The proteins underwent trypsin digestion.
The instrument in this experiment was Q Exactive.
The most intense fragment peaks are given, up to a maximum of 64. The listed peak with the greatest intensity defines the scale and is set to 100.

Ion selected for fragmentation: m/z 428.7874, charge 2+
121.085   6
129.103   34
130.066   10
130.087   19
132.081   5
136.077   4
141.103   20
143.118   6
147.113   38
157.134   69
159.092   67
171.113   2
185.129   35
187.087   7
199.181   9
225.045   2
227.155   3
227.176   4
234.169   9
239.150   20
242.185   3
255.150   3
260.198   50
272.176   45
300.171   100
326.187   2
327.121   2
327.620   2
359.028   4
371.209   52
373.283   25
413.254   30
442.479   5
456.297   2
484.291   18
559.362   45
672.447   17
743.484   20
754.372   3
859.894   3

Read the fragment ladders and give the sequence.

From precursor m/z 428.7874 and charge 2+, the neutral mass comes to 855.560 Da.

y-ion ladder, read starting at the C-terminus, from H2O plus a proton (19.018):
y1 147.113: +128.095 = K
y2 260.198: +113.085 = L/I
y3 373.283: +113.085 = L/I
y4 559.362: +186.079 = W
y5 672.447: +113.085 = L/I
y6 743.484: +71.037 = A
From the final y ion to the whole peptide (MH+): 113.08 = L/I

b series read N-terminus first; origin at a proton (1.007):
b2 185.129: +184.122 = maybe A + L/I; order not shown
b4 484.291: +299.162 = maybe L/I + W; order not shown
Remainder from the last b ion to MH+ minus water: 354.27 = unidentified residues

Answer: the peptide is LAIWLLK, with calculated mass 855.558 Da. These steps cannot tell L from I.

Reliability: confident, 99%
Peak identities: y1 at 147.113; y2 at 260.198; y3 at 373.283; y4 at 559.362; y5 at 672.447; y6 at 743.484; b2 at 185.129; b4 at 484.291; y1-H2O at 129.103; y1-NH3 at 130.087; y2-H2O at 242.185; a2 at 157.134; a4 at 456.297; int(LL-CO) at 199.181; int(LL) at 227.176; int(IW-CO) at 272.176; int(IW) at 300.171; int(AIW) at 371.209; int(IWL) at 413.254; imm W at 159.092